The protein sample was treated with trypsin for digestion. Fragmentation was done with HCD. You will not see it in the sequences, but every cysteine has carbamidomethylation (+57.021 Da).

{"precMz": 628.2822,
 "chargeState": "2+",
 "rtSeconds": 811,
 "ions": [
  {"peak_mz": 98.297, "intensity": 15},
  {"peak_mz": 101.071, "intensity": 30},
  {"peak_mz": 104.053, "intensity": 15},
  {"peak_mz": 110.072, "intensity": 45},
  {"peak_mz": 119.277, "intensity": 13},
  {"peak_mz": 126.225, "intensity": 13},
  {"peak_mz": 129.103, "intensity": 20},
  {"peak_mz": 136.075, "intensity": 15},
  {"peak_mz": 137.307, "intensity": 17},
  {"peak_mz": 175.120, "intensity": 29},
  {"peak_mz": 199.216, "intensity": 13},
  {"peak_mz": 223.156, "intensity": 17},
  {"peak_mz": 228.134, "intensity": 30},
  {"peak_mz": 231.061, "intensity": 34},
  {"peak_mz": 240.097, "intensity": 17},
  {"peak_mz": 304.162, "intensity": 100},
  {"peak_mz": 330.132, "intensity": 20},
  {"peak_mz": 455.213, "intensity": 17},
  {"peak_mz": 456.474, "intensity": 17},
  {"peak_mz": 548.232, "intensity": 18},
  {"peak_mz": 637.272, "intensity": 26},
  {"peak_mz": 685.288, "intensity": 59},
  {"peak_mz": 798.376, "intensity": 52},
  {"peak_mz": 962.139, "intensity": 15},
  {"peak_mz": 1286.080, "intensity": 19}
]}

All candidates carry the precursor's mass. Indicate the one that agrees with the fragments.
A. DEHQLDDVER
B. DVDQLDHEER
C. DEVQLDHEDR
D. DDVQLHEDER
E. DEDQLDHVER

Answer: D, DDVQLHEDER. Matched b and y ions by option: 2 for A, 5 for B, 1 for C, 7 for D and 2 for E.

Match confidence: 99%
Peak labels: 304.162 is y2; 685.288 is y5; 798.376 is y6; 110.072 is imm(H); 231.061 is b2; 101.071 is imm(Q); 228.134 is internal-VQ; 175.120 is y1; 330.132 is b3; 548.232 is y4; 455.213 is y7-NH3²⁺